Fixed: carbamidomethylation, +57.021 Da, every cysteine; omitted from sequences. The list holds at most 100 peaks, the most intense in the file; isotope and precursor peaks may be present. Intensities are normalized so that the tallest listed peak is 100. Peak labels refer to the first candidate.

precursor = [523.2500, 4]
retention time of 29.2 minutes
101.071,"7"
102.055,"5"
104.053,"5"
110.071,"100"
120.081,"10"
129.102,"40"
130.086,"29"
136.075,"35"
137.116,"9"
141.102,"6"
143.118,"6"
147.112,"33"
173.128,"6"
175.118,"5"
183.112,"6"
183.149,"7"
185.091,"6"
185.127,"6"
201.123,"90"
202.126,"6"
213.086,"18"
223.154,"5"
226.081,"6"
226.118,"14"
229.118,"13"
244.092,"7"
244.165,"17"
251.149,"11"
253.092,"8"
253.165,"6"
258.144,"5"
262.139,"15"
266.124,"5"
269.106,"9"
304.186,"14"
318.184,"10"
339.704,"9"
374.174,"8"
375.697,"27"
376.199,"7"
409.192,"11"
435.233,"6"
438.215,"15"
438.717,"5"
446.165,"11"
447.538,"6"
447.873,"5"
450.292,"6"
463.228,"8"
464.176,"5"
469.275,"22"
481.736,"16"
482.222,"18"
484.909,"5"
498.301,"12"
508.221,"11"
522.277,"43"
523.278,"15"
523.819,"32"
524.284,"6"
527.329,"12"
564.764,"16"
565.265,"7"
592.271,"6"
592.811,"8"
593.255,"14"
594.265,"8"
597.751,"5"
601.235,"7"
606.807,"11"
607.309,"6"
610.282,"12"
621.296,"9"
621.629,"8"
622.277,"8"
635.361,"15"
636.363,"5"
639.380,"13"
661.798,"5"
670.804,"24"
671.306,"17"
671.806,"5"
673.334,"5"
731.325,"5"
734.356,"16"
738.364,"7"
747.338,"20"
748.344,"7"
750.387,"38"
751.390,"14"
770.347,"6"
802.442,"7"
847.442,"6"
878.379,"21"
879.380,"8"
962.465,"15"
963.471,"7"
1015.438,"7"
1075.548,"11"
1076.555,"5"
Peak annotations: 147.112 is y1 +K, 262.139 is y2 +D, 482.222 is y4 +GY, 610.282 is y5 +Q, 747.338 is y6 +H, 374.174 is y6++, 878.379 is y7 +M, 1015.438 is y8 +H, 508.221 is y8++, 564.764 is y9++ +L, 622.277 is y10++ +D, 670.804 is y11++ +P, 447.538 is y11+++, 621.296 is y15+++, 229.118 is b2 +DL, 498.301 is b4 +LR, 635.361 is b5 +H, 318.184 is b5++, 750.387 is b6 +D, 375.697 is b6++, 847.442 is b7 +P, 962.465 is b8 +D, 481.736 is b8++, 1075.548 is b9 +L, 606.807 is b10++ +H, 129.102 is y1-H2O, 130.086 is y1-NH3, 592.271 is y5-H2O, 593.255 is y5-NH3, 661.798 is y11-H2O++, 201.123 is a2, 185.091 is int DP-CO, 213.086 is int DP, 223.154 is int LH-CO, 251.149 is int LH, 253.092 is int HD, 266.124 is int HQ, 269.106 is int HM, 409.192 is int RHD, 463.228 is int PDLH, 464.176 is int QGYD, 522.277 is int LRHD, 594.265 is int PDLHM, 731.325 is int PDLHMH, 101.071 is imm Q, 104.053 is imm M, 110.071 is imm H, 136.075 is imm Y, 202.126 is a2 iso1, 376.199 is b6++ iso1, 447.873 is y11+++ iso1, 523.278 is int LRHD iso1, 524.284 is int LRHD iso2, 565.265 is y9++ iso1, 607.309 is b10++ iso1, 621.629 is y15+++ iso1, 636.363 is b5 iso1, 671.306 is y11++ iso1, 671.806 is y11++ iso2, 748.344 is y6 iso1, 751.390 is b6 iso1, 879.380 is y7 iso1, 963.471 is b8 iso1, 1076.555 is b9 iso1
Likeliest peptide: DLLRHDPDLHMHQGYDK
P(correct): 0.99
Elemental formula: C90H136N28O28S | Source protein: Cell division cycle-associated protein 2 (CDCA2, Q69YH5) | Location: 637-653 | Species: Homo sapiens | Measured neutral mass: 2088.971 Da | Residues the ladder does not order: D1-L2, L3-R4, G14-Y15

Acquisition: The sample is from Homo sapiens. Sample details: strain: HEK293; material: cells; extract: total proteome; method: SILAC labelling; fraction: 03. The proteins were cleaved with trypsin. The experiment used HCD for fragmentation.